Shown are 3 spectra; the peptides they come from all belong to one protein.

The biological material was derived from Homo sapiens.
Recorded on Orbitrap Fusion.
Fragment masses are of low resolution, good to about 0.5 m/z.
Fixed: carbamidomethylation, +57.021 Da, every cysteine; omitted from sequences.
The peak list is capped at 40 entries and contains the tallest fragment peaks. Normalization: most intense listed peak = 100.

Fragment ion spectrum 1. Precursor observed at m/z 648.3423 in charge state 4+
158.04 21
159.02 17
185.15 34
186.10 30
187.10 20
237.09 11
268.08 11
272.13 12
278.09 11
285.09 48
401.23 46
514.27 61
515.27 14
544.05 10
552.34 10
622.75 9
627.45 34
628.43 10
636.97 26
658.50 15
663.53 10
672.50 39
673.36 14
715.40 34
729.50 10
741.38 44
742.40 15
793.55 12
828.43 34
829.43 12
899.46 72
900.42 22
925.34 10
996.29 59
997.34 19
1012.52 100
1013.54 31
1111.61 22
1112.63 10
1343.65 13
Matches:
- VSVGIHK(+8)EDIDAAIETYNLLSER(+10): almost certain, 99%
Peak identities: 185.15: y1 +R(+10), 401.23: y3 +SE, 514.27: y4 +L, 627.45: y5 +L, 741.38: y6 +N, 729.50: b7, 544.05: b10²⁺ +EDI, 636.97: b12²⁺ +DA, 1343.65: b13 +A, 672.50: b13²⁺, 793.55: b15²⁺ +IE, 925.34: b17²⁺ +TY, 268.08: b3-H2O, 663.53: b13-H2O²⁺, 515.27: y4 isotope, 628.43: y5 isotope, 742.40: y6 isotope

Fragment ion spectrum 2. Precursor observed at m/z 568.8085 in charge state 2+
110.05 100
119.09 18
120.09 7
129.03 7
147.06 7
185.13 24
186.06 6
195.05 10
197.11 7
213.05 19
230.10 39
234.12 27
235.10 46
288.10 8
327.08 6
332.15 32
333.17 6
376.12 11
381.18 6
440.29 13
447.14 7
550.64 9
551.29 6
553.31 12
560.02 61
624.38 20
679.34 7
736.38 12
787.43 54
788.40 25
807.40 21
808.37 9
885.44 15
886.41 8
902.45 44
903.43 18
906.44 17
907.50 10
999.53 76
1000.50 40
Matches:
- HPDYAILAAR(+10): almost certain, 99%
Peak identities: 185.13: y1 +R(+10), 327.08: y3 +AA, 440.29: y4 +L, 553.31: y5 +I, 624.38: y6 +A, 787.43: y7 +Y, 902.45: y8 +D, 999.53: y9 +P, 235.10: b2 +HP, 885.44: y8-NH3, 332.15: b3-H2O, 679.34: b6-H2O, 560.02: p-H2O²⁺, 788.40: y7 isotope, 886.41: y8-NH3 isotope, 903.43: y8 isotope, 1000.50: y9 isotope

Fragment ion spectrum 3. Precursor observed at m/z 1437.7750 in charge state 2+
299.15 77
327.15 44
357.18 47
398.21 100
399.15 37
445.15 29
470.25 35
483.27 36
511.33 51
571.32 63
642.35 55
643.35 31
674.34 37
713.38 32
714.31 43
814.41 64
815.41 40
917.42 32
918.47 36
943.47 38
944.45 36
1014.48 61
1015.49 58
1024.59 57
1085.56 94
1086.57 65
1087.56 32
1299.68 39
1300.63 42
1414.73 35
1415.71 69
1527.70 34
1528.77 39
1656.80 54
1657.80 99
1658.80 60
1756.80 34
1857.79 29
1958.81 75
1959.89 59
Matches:
- VIQGLYSGVTTVELDTLAAETAATLTTK(+8): almost certain, 99%
Peak identities: 357.18: y3 +TTK(+8), 470.25: y4 +L, 571.32: y5 +T, 642.35: y6 +A, 713.38: y7 +A, 814.41: y8 +T, 943.47: y9 +E, 1014.48: y10 +A, 1085.56: y11 +A, 1299.68: y13 +TL, 1414.73: y14 +D, 1527.70: y15 +L, 1656.80: y16 +E, 398.21: b4, 511.33: b5 +L, 674.34: b6 +Y, 917.42: b9 +SGV, 483.27: a5, 399.15: b4 isotope, 815.41: y8 isotope, 1086.57: y11 isotope, 1528.77: y15 isotope

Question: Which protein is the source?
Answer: Ribonucleoside-diphosphate reductase large subunit (RRM1, P23921).

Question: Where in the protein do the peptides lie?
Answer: VIQGLYSGVTTVELDTLAAETAATLTTK (43-70), HPDYAILAAR (71-80), VSVGIHKEDIDAAIETYNLLSER (174-196).

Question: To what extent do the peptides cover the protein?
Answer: 61 out of 792 residues (8%).